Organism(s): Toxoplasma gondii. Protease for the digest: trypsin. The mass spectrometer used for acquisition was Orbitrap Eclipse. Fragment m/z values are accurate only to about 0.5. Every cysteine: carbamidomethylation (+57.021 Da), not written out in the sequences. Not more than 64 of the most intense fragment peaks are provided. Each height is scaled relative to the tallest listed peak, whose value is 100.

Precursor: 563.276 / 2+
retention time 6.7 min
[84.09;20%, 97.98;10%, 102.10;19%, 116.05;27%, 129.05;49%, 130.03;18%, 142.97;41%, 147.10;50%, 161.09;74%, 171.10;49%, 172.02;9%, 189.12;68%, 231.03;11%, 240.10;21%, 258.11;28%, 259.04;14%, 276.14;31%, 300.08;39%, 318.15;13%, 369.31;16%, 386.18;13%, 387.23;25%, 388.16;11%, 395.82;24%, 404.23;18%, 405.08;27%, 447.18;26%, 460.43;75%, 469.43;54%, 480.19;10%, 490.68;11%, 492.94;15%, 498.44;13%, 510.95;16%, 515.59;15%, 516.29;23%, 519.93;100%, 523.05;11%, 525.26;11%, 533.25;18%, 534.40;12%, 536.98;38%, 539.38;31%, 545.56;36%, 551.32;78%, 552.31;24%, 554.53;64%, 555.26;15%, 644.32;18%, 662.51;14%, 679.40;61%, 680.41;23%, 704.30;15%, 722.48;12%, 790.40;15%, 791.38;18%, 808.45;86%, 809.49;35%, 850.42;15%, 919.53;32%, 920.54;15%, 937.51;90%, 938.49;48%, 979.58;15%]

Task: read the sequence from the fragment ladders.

The precursor appears at m/z 563.276 with charge 2+; its neutral mass is 1124.537 Da.

The y series is read from the C-terminus and starts from water plus a proton (19.018):
y1 147.10: +128.08 = K/Q
y2 276.14: +129.04 = E
y3 404.23: +128.09 = K/Q
y4 551.32: +147.09 = F
y5 679.40: +128.08 = K/Q
y6 808.45: +129.05 = E
y7 937.51: +129.06 = E
From the last y ion to the intact peptide (MH+): 188.03 = possibly G + M, or S + T (order not shown)

b fragments, read from the N-terminus, starting with one proton (1.007):
b2 189.12: +188.11 = possibly G + M, or S + T (order not shown)
b3 318.15: +129.03 = E
b4 447.18: +129.03 = E
b6 722.48: +275.30 = possibly C(+57.02) + D, or F + K/Q, or K/Q + M(+15.99) (order not shown)
b7 850.42: +127.94 = K/Q
b8 979.58: +129.16 = E
Remaining mass between the last b ion and MH+ - H2O: 127.95 = K/Q

Result: [188.11 Da]EE(K/Q)F(K/Q)E(K/Q), incomplete where a mass is shown.

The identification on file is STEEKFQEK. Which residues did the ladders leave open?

188.11 = ST (calculated 188.080)
The peptide's calculated mass is 1124.535 Da.

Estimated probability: 0.99
Peaks accounted for: y1+ 147.10 | y2+ 276.14 | y3+ 404.23 | y4+ 551.32 | y5+ 679.40 | y6+ 808.45 | y7+ 937.51 | y7++ 469.43 | y8++ 519.93 | b2+ 189.12 | b3+ 318.15 | b4+ 447.18 | b6+ 722.48 | b7+ 850.42 | b8+ 979.58 | y1-H2O+ 129.05 | y3-H2O+ 386.18 | y3-NH3+ 387.23 | y4-H2O+ 533.25 | y6-H2O+ 790.40 | y6-NH3+ 791.38 | b2-H2O+ 171.10 | b3-H2O+ 300.08 | b6-H2O+ 704.30 | a2+ 161.09 | precursor-H2O++ 554.53 | y4+ M+1 552.31 | y5+ M+1 680.41 | y6+ M+1 809.49 | y7+ M+1 938.49